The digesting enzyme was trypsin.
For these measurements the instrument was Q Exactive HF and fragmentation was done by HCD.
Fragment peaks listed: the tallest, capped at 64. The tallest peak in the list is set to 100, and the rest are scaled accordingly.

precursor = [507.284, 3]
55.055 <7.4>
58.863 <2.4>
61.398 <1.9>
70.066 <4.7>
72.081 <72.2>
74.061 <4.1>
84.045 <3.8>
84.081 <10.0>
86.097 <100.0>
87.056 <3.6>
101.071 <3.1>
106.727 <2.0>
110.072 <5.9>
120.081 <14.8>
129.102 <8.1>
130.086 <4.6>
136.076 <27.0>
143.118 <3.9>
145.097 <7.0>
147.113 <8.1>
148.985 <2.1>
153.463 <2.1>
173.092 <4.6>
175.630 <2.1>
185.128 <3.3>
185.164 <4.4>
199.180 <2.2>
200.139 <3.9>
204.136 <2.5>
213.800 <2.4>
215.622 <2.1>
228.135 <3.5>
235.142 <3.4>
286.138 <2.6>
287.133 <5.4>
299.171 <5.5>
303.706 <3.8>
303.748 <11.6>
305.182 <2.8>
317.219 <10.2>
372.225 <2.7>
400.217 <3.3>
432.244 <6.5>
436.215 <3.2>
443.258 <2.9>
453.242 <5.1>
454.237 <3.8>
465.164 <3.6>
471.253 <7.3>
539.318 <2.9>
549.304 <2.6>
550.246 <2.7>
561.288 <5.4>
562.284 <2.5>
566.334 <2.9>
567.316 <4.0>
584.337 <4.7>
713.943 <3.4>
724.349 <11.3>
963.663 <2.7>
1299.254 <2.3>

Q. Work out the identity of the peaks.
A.
147.11,y1 +K
74.06,y1^2
317.22,y3 +GI
432.24,y4 +D
561.29,y5 +E
724.35,y6 +Y
173.09,b2 +TA
287.13,b3 +N
400.22,b4 +I
471.25,b5 +A
584.34,b6 +L
129.10,y1-H2O
130.09,y1-NH3
453.24,b5-H2O
566.33,b6-H2O
567.32,b6-NH3
145.10,a2
372.23,a4
443.26,a5
185.13,int(IA)
200.14,int(NI-CO)
228.14,int(NI)
286.14,int(DGI)
299.17,int(ANI)
72.08,Imm-V
84.05,Imm-E-H2O
84.08,Imm-K-NH3
86.10,Imm-L/I
87.06,Imm-N
136.08,Imm-Y

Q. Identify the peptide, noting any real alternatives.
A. TANIALLVYEDGIK - secure

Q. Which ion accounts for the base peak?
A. m/z 86.097 is Imm-L/I: the immonium ion of leucine or isoleucine.